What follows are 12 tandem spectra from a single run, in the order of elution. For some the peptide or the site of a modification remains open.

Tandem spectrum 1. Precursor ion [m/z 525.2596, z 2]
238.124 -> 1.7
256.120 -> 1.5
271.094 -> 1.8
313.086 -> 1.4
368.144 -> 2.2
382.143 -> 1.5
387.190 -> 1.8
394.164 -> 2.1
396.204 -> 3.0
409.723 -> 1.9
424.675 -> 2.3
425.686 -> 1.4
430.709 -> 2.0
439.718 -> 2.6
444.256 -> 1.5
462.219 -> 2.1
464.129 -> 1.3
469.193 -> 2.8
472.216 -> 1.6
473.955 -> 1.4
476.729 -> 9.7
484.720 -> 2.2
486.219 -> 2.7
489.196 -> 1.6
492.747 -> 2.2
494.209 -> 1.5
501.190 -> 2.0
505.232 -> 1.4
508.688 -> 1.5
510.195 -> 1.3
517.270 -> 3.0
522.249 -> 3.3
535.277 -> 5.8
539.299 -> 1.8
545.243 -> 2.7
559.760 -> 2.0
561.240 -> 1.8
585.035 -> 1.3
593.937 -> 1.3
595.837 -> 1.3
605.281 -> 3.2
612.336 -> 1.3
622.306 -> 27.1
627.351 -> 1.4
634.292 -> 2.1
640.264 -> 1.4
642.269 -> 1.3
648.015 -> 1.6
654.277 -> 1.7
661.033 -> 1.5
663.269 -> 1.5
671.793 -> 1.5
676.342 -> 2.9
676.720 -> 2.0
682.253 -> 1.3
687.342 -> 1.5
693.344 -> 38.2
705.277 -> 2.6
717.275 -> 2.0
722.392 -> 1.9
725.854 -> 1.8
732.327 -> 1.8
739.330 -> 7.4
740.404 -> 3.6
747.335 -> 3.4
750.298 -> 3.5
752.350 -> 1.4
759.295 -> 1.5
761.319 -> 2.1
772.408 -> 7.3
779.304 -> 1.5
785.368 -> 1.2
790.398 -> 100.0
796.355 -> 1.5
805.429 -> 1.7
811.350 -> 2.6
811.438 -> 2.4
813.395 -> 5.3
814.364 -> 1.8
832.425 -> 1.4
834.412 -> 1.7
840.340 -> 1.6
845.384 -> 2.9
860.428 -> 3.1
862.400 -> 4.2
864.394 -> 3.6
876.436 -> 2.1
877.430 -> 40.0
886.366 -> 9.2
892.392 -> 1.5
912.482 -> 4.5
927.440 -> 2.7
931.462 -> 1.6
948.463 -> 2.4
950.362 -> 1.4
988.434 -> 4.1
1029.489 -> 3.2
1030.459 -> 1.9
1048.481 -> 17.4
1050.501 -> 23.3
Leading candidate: TASPASSTTAR
Conf.: highly likely, 95%
Modifications: none; Formula: C41H72N14O18; Backbone bonds with an ion: 6 of 10; Observed mass: 1048.505 Da
Ion assignments: y8-17^2 (387.190); y9-17^2 (430.709); y5-18 (517.270); y5 (535.277); internal PASSTT (545.243); y6-17 (605.281); y6 (622.306); y7 (693.344); y8 (790.398); y9 (877.430); y10 (948.463)

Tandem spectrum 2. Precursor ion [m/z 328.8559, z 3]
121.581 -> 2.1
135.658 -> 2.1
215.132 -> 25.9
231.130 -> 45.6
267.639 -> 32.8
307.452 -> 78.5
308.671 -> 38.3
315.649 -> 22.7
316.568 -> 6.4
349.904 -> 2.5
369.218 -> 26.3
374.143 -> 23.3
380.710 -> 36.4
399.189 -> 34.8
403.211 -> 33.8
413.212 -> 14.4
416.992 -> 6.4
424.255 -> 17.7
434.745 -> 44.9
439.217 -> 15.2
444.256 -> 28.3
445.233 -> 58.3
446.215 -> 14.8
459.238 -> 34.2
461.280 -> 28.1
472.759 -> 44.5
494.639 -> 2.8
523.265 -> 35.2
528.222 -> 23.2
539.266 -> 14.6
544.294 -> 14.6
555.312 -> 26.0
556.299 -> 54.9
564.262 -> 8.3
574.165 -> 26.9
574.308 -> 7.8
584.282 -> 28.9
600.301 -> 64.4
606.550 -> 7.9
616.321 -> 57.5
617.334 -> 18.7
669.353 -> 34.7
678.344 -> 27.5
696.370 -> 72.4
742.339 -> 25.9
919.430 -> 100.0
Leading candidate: no peptide assigned
Observed mass: 983.546 Da

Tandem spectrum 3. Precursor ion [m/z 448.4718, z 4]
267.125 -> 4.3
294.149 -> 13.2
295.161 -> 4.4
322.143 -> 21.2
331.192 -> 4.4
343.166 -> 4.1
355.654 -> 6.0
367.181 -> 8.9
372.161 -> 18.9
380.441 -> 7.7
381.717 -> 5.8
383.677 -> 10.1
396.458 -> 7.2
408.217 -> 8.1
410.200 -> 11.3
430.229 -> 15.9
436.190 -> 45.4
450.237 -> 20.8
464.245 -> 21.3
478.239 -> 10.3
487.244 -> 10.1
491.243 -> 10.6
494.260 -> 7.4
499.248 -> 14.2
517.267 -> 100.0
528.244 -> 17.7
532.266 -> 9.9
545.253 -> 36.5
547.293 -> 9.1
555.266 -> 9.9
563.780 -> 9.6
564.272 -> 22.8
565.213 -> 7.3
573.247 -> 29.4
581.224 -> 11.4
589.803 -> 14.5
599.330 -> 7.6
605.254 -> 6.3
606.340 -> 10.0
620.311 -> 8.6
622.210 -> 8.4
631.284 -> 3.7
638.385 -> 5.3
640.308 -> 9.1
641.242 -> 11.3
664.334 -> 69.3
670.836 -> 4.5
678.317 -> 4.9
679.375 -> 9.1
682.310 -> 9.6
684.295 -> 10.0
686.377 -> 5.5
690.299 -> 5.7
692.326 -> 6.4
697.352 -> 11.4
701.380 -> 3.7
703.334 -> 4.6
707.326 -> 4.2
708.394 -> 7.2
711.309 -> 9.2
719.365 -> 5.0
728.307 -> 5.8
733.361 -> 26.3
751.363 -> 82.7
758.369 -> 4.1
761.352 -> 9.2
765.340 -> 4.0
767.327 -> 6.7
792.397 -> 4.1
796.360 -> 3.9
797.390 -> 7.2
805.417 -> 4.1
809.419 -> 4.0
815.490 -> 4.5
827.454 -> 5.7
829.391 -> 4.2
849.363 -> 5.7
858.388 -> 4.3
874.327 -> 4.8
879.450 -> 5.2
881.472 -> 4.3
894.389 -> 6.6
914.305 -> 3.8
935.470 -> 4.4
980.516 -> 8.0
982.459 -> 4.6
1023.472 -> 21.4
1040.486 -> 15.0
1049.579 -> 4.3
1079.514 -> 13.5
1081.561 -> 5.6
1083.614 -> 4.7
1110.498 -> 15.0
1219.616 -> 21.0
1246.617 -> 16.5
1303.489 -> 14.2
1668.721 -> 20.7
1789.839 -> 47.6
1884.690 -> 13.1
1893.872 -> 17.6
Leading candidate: no confident match
Observed mass: 1789.858 Da

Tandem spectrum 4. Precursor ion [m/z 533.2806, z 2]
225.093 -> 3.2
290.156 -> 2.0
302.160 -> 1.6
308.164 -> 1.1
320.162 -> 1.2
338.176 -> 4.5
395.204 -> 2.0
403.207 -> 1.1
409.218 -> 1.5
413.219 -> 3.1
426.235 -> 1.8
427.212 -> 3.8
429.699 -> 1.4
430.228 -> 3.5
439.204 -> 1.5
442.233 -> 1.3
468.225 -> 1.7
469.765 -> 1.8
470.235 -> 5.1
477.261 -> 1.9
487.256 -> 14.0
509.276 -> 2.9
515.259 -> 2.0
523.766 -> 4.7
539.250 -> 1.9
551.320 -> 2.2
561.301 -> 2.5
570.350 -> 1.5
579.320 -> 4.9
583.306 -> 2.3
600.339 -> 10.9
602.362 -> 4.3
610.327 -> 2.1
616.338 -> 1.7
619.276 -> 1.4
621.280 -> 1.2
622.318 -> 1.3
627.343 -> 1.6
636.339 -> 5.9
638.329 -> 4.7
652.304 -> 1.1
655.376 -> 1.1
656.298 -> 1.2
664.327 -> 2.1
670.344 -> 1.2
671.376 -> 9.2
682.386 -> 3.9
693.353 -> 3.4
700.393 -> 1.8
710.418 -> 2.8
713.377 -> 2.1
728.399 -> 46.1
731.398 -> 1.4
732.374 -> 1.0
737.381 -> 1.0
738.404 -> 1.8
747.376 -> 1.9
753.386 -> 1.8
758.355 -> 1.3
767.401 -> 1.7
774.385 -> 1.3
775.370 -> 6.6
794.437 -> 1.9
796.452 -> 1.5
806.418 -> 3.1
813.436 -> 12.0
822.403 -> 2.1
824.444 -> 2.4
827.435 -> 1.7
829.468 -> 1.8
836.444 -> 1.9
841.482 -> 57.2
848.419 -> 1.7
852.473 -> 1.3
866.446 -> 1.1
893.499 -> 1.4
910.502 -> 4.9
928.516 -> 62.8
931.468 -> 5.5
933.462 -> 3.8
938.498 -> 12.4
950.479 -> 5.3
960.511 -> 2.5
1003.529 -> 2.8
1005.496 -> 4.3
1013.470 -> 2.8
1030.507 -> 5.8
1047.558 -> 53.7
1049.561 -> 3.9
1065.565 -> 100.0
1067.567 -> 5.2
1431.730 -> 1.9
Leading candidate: HSIGALGPTGR
Conf.: highly likely, 90%
Modifications: none; Formula: C45H76N16O14; Backbone bonds with an ion: 7 of 10; Observed mass: 1064.547 Da
Ion assignments: b2 (225.093); b6^2 (290.156); b3-18 (320.162); b3 (338.176); b4 (395.204); y4-17 (413.219); y4 (430.228); y5-17 (470.235); y5 (487.256); a6 (551.320); b6-18 (561.301); b6 (579.320); y6-17 (583.306); y6 (600.339); b7 (636.339); y7 (671.376); y8 (728.399); y9-17 (824.444); y9 (841.482); y10-18 (910.502); y10 (928.516); p (1065.565)

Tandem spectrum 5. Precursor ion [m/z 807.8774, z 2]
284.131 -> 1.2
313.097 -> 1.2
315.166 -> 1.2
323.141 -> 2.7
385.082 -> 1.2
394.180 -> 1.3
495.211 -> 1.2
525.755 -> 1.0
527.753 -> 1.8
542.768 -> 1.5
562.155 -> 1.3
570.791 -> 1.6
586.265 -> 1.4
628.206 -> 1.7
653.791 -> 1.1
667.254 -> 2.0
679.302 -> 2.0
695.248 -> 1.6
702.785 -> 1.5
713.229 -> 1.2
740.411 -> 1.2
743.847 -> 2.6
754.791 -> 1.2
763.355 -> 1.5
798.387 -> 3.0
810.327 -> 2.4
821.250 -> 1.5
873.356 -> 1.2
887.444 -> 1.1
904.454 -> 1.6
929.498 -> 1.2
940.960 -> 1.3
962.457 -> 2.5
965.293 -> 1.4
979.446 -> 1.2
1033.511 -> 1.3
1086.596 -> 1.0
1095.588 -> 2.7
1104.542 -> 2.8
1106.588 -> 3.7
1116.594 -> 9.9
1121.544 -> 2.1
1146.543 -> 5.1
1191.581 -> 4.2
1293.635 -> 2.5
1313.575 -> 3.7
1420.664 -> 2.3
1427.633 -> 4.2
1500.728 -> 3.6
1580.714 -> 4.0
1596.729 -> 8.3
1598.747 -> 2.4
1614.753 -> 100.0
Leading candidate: no confident match
Observed mass: 1613.740 Da

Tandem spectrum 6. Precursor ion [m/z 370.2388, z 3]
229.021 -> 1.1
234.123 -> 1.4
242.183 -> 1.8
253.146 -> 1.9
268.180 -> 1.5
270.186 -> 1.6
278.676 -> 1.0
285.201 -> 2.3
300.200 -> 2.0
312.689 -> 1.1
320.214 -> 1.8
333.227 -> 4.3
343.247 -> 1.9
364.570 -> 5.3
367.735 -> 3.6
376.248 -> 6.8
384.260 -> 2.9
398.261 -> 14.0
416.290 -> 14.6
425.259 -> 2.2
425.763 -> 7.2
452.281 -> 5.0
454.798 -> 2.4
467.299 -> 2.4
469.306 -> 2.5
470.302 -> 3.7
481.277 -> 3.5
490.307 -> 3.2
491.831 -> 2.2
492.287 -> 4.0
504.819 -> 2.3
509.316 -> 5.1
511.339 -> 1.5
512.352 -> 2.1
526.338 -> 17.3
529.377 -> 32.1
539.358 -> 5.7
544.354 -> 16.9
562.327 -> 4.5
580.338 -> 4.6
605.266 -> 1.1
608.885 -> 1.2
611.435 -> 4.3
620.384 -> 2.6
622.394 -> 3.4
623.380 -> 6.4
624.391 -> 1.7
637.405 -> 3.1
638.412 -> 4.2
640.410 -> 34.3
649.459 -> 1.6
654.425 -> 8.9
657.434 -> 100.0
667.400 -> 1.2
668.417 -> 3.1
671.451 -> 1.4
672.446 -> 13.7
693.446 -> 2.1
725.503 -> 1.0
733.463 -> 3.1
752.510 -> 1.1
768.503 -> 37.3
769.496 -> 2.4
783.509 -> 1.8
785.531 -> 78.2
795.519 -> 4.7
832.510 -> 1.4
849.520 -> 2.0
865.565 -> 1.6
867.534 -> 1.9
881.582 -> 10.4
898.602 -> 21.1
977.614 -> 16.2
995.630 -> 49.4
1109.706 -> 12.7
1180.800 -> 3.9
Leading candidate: SLLPVLPEKL
Conf.: more likely than not, 65%
Observed mass: 1107.695 Da
Ion assignments: y5^2 (300.200); p-17^3 (364.570); y7^2 (398.261); y8^2 (454.798); y9^2 (511.339); y7 (795.519); b8 (849.520); b9 (977.614)

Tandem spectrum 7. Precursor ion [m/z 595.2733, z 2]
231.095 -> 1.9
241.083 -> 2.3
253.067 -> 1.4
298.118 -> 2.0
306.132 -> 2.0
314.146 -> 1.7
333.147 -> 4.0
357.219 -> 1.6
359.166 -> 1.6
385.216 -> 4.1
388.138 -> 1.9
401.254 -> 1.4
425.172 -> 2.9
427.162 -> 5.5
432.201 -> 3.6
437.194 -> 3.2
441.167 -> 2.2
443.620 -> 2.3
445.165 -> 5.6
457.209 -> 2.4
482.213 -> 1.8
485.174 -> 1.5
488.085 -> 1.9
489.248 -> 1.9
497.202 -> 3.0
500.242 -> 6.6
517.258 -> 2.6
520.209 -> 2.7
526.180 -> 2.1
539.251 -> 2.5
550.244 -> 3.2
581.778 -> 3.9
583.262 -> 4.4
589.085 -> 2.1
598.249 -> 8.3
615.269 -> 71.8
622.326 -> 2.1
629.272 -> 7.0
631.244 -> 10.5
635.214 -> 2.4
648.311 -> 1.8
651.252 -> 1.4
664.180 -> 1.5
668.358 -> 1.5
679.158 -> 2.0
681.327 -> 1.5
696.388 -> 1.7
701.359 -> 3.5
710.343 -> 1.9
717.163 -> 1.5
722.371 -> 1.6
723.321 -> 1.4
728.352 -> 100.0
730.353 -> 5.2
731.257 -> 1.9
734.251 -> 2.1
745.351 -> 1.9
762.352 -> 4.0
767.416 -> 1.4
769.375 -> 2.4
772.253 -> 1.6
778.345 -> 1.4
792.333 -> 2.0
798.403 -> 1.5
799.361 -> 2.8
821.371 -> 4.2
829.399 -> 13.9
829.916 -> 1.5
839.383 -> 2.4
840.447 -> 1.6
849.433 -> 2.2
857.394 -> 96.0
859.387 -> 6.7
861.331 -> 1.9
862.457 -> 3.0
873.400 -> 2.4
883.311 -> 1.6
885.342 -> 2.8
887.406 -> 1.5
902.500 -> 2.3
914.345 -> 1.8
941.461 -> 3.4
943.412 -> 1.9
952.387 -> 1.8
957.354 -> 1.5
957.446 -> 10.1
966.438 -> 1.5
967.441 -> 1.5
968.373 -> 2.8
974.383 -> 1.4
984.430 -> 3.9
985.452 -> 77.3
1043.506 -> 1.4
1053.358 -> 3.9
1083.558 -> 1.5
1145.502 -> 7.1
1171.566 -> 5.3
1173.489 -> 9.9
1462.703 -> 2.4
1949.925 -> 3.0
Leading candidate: REVDDLEQW
Conf.: highly likely, 90%
Modifications: none; Formula: C51H76N14O19; Backbone bonds with an ion: 6 of 8; Observed mass: 1188.532 Da
Ion assignments: a3 (357.219); b3 (385.216); y3-17 (445.165); b4 (500.242); b5 (615.269); b6-18 (710.343); b6 (728.352); a7 (829.399); b7-18 (839.383); b7 (857.394); a8 (957.446); b8-18 (967.441); b8 (985.452)

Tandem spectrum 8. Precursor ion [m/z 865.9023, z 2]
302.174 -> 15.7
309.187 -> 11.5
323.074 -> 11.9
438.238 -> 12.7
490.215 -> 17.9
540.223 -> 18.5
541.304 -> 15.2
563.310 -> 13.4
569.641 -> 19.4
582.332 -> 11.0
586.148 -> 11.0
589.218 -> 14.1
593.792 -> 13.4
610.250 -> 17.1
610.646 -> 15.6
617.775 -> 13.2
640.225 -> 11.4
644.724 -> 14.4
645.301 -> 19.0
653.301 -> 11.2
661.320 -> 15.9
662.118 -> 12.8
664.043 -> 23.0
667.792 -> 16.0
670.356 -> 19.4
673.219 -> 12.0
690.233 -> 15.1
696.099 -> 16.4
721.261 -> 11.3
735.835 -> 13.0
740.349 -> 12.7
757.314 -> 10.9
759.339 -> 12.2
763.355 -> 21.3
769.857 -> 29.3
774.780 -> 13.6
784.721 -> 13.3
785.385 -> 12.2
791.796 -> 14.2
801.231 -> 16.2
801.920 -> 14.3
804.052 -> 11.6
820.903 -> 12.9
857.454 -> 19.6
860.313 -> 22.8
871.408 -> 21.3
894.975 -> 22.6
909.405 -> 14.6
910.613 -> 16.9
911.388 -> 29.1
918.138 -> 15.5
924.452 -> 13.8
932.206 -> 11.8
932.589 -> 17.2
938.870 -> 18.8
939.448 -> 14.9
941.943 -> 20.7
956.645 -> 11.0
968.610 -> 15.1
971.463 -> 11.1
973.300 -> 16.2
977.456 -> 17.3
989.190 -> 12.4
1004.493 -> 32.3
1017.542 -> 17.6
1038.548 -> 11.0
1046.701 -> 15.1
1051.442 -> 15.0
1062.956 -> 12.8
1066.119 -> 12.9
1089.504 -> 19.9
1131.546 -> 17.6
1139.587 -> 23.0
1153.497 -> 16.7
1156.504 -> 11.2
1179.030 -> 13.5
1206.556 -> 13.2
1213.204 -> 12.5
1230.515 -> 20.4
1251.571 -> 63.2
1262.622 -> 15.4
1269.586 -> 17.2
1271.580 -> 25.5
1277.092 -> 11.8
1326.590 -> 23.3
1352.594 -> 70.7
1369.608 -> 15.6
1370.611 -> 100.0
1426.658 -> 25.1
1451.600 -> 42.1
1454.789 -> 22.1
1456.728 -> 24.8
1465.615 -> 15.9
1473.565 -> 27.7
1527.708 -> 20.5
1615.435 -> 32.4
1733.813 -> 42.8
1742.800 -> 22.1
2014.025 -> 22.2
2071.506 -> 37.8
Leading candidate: not identified
Observed mass: 1729.790 Da

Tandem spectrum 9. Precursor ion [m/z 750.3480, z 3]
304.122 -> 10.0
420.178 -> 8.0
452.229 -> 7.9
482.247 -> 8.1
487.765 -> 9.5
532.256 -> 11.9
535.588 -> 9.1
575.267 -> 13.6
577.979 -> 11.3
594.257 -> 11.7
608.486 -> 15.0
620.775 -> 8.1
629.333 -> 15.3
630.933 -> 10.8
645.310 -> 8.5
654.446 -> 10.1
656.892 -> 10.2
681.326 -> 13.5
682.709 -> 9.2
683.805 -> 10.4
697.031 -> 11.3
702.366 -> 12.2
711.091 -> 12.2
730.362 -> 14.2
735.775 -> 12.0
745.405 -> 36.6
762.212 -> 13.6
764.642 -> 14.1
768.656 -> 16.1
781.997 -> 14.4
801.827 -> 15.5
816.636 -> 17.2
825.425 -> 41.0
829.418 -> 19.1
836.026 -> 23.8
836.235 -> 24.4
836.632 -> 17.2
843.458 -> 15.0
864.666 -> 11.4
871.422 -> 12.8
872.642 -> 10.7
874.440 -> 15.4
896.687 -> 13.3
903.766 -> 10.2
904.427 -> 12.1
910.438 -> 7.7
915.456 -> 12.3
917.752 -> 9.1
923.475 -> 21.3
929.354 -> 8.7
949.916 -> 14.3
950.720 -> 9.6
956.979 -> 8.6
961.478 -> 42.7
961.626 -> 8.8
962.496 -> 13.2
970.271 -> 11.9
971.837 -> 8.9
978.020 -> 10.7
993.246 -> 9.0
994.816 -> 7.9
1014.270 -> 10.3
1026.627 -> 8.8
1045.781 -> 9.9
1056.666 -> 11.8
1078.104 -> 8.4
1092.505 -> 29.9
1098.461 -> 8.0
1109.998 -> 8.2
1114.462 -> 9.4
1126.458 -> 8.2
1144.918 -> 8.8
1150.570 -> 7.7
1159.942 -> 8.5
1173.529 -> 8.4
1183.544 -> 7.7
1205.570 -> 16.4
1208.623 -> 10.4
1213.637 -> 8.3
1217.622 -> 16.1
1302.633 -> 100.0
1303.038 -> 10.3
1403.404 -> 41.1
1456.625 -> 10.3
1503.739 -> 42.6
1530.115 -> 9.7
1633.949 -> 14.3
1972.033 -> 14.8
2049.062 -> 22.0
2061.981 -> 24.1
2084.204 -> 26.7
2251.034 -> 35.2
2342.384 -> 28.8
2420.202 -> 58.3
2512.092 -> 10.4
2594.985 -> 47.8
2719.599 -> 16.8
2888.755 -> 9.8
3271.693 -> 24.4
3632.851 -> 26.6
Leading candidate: no confident match
Observed mass: 2248.022 Da

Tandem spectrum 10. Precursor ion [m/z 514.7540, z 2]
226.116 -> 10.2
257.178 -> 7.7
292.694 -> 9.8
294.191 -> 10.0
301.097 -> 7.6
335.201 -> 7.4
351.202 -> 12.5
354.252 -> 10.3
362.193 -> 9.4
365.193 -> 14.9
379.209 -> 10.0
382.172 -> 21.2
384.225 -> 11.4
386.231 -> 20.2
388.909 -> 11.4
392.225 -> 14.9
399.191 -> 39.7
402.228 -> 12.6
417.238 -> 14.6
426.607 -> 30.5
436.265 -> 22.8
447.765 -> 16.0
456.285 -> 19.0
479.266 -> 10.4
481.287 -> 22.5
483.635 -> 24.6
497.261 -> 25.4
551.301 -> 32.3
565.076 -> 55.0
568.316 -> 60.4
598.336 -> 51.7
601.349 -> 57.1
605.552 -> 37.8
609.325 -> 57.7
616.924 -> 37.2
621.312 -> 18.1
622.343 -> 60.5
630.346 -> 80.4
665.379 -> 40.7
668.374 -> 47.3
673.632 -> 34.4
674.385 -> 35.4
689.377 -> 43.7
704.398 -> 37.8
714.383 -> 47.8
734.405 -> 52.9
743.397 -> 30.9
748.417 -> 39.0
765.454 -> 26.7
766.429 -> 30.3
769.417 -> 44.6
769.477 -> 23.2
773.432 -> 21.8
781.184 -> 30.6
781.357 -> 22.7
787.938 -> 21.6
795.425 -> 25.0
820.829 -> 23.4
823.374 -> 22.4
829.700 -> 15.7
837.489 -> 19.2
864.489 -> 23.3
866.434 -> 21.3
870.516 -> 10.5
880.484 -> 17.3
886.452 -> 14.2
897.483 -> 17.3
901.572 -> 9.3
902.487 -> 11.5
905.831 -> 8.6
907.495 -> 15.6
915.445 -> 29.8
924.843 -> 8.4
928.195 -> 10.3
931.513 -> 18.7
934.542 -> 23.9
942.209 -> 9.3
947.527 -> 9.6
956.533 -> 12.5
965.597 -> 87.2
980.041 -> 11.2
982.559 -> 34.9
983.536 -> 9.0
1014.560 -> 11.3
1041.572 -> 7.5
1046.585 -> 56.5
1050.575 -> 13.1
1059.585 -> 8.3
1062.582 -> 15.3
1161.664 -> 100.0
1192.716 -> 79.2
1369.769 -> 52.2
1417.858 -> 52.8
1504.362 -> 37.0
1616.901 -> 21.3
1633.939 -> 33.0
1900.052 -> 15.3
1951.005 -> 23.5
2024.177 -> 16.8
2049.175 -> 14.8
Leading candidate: not identified
Observed mass: 1027.493 Da

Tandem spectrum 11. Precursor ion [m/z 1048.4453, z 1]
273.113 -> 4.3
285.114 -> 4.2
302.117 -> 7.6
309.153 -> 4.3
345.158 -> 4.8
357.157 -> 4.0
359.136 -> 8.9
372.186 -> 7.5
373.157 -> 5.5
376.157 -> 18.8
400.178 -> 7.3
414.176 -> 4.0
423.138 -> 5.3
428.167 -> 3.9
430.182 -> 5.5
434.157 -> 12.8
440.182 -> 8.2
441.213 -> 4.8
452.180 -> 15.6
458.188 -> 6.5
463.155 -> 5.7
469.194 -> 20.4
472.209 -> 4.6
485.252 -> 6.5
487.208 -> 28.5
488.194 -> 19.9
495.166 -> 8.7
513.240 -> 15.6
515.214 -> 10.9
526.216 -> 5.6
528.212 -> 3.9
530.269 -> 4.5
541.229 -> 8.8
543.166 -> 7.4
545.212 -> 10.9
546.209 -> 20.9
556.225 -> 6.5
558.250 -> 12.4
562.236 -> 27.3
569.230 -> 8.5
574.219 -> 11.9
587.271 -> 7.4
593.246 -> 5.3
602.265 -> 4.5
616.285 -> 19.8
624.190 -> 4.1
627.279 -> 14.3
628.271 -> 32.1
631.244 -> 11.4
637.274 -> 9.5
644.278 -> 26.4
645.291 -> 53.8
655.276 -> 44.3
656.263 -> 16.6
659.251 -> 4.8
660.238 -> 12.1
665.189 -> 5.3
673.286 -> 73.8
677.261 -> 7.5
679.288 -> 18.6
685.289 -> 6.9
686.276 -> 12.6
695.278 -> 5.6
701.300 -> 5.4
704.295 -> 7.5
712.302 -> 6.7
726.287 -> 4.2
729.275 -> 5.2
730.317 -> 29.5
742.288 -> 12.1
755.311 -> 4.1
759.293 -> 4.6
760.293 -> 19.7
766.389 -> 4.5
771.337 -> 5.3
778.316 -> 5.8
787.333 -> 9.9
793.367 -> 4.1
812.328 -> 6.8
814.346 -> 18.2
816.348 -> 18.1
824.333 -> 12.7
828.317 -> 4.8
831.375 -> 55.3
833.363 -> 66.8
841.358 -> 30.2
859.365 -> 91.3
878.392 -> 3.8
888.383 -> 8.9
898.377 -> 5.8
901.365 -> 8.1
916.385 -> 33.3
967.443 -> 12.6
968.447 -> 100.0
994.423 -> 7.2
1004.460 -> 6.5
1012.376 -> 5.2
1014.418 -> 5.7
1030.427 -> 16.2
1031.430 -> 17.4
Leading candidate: SQGVDWWGN
Conf.: almost certain, 98%
Modifications: none; Formula: C47H61N13O15; Backbone bonds with an ion: 6 of 8; Observed mass: 1047.438 Da
Ion assignments: b3 (273.113); b4 (372.186); y3 (376.157); internal QGVD (400.178); internal WWG (430.182); b5-18 (469.194); b5 (487.208); internal DWW (488.194); y4-17 (545.212); y4 (562.236); a6 (645.291); b6-18 (655.276); b6-17 (656.263); y5-18 (659.251); y5-17 (660.238); b6 (673.286); y5 (677.261); y6-17 (759.293); a7 (831.375); b7-18 (841.358); b7 (859.365); a8 (888.383); b8-18 (898.377); b8 (916.385); p-18 (1030.427); p-18+i (1031.430)

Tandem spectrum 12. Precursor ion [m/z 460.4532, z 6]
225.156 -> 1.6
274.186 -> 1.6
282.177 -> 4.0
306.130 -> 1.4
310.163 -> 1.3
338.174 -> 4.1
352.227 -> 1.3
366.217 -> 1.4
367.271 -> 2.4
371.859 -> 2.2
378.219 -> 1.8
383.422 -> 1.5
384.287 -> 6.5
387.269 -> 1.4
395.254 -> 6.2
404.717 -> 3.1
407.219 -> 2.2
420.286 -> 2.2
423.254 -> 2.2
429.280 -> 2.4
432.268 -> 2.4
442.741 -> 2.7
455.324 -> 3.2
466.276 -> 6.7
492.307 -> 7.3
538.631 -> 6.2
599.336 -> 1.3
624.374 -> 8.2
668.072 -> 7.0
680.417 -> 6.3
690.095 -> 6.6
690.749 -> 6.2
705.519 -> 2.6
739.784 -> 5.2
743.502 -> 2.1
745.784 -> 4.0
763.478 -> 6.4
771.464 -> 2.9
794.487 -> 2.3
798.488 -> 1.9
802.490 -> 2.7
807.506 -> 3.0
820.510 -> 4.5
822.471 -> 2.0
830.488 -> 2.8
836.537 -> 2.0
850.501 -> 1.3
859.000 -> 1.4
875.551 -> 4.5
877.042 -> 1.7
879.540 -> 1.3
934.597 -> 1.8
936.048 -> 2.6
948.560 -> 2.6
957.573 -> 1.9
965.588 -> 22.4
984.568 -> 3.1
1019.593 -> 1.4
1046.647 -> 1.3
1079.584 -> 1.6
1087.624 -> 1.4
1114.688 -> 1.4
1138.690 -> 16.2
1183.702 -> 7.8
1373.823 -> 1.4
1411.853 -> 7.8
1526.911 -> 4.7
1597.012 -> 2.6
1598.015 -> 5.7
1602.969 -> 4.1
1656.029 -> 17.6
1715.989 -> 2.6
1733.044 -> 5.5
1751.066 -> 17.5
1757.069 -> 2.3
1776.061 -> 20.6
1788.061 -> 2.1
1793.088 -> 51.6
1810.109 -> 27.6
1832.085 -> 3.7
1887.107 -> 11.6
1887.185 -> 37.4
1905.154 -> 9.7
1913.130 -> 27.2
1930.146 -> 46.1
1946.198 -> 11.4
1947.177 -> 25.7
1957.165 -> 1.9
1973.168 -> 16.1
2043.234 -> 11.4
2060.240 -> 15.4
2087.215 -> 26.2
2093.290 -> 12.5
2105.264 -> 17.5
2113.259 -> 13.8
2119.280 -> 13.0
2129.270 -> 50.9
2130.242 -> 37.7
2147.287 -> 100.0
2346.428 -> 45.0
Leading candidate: KLGLAKSIHHARVLIRQRHIRVR
Conf.: highly likely, 90%
Modifications: none; Formula: C122H217N47O26; Backbone bonds with an ion: 10 of 22; Observed mass: 2756.676 Da
Ion assignments: b2-17 (225.156); y2 (274.186); b3-17 (282.177); b4-17 (395.254); b9-17^2 (466.276); y5 (680.417); y20^3 (820.510); y6 (836.537); y15-17^2 (965.588); b11-18 (1138.690); b13 (1411.853); y13-17 (1656.029); y14-17 (1793.088); y14 (1810.109); b17-17 (1905.154); y15-17 (1930.146); y15 (1947.177); y16-17 (2043.234); y16 (2060.240); y17-18 (2129.270); y17-17 (2130.242); y17 (2147.287); y19 (2346.428)

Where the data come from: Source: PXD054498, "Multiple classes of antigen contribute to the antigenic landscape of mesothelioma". The specimen is from Homo sapiens. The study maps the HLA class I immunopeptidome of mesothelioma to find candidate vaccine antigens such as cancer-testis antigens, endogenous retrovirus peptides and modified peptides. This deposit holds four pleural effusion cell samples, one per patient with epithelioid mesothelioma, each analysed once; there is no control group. Conditions of this sample: material: pleural effusion cells; clinical group: epithelioid malignant pleural mesothelioma; extract: HLA class I peptides (W6/32 immunoprecipitation). Take into account that no protease digestion was applied to these peptides. Mass spectrometer: Bruker Daltonics timsTOF series.